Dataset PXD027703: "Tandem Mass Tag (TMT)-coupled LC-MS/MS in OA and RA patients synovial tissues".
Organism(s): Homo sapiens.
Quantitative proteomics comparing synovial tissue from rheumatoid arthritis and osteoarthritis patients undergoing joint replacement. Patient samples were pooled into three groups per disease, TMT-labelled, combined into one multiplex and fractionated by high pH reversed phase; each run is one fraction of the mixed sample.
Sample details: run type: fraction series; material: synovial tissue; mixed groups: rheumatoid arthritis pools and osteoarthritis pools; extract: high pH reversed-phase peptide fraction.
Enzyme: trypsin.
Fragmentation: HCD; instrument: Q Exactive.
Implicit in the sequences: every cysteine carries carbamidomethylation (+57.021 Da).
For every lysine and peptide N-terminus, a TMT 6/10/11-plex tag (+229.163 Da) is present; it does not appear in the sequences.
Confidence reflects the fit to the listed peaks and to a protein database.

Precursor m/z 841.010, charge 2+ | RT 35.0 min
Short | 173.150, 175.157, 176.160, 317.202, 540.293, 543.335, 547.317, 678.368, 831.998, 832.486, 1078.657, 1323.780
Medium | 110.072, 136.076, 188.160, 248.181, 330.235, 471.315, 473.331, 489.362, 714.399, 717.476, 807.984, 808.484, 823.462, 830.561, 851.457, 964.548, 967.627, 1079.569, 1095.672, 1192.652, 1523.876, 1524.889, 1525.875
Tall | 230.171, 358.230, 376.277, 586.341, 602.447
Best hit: QLDQHLDLLK
Probability correct: 99%
Mods: only the fixed ones
Backbone bonds with an ion: 9 of 9
Taxon: Homo sapiens
Measured neutral mass: 1680.005 Da
Ion assignments:
y1	376.277
y2	489.362
y3	602.447
y4	717.476
y5	830.561
y6	967.627
y7	1095.672
y9	1323.780
b1	358.230
b2	471.315
b3	586.341
b4	714.399
b5	851.457
b6	964.548
b7	1079.569
b7(2+)	540.293
b8	1192.652
y7-NH3	1078.657
a1	330.235
a5	823.462
precursor-H2O(2+)	831.998
precursor-NH3(2+)	832.486
imm H	110.072
tag ion	230.171